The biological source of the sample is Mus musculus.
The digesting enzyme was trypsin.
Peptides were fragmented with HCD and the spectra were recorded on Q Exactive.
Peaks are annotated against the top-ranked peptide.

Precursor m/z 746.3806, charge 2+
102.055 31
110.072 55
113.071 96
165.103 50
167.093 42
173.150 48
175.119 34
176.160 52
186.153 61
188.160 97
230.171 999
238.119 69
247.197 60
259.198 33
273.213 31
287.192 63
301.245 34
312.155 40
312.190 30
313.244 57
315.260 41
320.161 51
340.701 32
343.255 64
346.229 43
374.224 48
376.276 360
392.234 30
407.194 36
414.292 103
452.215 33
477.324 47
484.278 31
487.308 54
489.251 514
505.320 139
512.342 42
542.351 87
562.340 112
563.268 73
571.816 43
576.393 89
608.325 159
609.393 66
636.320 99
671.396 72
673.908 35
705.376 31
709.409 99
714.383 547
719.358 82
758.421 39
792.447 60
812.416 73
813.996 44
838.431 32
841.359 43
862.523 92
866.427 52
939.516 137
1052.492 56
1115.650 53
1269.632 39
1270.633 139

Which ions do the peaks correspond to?
376.276 = y1 +K(+229.16); 505.320 = y2 +E; 562.340 = y3 +G; 709.409 = y4 +F; 287.192 = b1 +(+229.16)-G; 374.224 = b2 +S; 489.251 = b3 +D; 636.320 = b4 +F; 487.308 = y2-18; 792.447 = y5-64; 838.431 = y5-18; 939.516 = y6-64; 719.358 = b5-64; 866.427 = b6-64; 1052.492 = b8-64; 259.198 = a1; 346.229 = a2; 608.325 = a4; 714.383 = precursor-64^2; 102.055 = imm. E; 230.171 = cleaved tag

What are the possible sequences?
(+229.16)-GSDFM(+15.99)FGEK(+229.16)
Estimated probability: 0.99

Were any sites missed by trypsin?
Missed cleavages: none.

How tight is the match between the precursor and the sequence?
m/z (calc) = 746.3813; error = -1.0 ppm.

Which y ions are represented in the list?
y1, y2, y3 and y4.

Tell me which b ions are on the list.
b1, b2, b3 and b4.